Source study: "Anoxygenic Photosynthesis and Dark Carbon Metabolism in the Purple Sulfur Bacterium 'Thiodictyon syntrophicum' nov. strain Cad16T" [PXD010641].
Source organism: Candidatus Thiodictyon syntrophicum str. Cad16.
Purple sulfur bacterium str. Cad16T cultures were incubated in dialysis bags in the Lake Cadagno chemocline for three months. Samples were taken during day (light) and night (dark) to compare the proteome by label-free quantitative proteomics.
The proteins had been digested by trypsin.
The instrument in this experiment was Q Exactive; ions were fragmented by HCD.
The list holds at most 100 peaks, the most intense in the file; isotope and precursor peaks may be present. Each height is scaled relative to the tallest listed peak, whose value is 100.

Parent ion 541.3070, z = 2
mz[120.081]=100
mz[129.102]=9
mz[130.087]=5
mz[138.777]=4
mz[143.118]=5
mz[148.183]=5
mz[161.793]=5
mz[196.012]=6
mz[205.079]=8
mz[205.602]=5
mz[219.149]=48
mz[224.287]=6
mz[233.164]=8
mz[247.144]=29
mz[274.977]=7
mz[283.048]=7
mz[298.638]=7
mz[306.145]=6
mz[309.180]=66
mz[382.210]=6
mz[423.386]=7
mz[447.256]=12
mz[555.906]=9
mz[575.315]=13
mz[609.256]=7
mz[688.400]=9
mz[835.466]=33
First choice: FVFLQSAAAK
Certainty: strong, 90%
Modifications: none | Molecular formula: C52H80N12O13 | Monoisotopic mass: 1080.5968 Da | Matched intensity: 60% | From protein: Putative NADH dehydrogenase/NAD(P)H nitroreductase THSYN_20895 (THSYN_20895, A0A2K8UC64) | Location: 54-63 | Organism: Candidatus Thiodictyon | Stretches of unproven order: F1-V2, S6-K10
Ions assigned:
immonium F	120.081
y1-H2O	129.102
y1-NH3	130.087
a2	219.149
b2	247.144
y5	447.256
y6	575.315
y7	688.400
y8	835.466